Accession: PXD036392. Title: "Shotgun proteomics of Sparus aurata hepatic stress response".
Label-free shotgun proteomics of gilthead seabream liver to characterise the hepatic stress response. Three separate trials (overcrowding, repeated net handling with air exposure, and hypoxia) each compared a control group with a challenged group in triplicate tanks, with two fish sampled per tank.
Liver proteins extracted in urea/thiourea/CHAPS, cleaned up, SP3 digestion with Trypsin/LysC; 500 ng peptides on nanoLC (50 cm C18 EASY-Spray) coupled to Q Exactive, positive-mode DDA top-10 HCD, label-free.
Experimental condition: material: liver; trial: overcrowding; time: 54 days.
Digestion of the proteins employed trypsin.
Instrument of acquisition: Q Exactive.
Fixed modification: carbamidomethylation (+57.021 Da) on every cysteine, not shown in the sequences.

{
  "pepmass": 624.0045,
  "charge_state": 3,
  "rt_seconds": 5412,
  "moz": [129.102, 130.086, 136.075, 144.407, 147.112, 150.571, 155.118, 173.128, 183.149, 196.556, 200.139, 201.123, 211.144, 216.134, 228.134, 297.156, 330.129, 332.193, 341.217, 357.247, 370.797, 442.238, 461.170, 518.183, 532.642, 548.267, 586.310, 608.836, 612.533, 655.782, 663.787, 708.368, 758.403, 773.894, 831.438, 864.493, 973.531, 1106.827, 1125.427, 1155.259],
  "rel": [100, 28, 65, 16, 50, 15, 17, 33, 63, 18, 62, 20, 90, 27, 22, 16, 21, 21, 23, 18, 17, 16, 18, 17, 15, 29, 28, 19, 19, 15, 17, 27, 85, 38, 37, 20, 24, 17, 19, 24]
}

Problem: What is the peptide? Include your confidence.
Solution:
* LPLMAEEISKPLSEANK (99%)

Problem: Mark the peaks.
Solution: y1-H2O+ at 129.102; y1-NH3+ at 130.086; y1+ at 147.112; a2+ at 183.149; b2+ at 211.144; int(AEE) at 330.129; y3+ at 332.193; int(MAEE) at 461.170; y5+ at 548.267; y16+++ at 586.310; y13++ at 708.368; y7+ at 758.403; y14++ at 773.894; y9+ at 973.531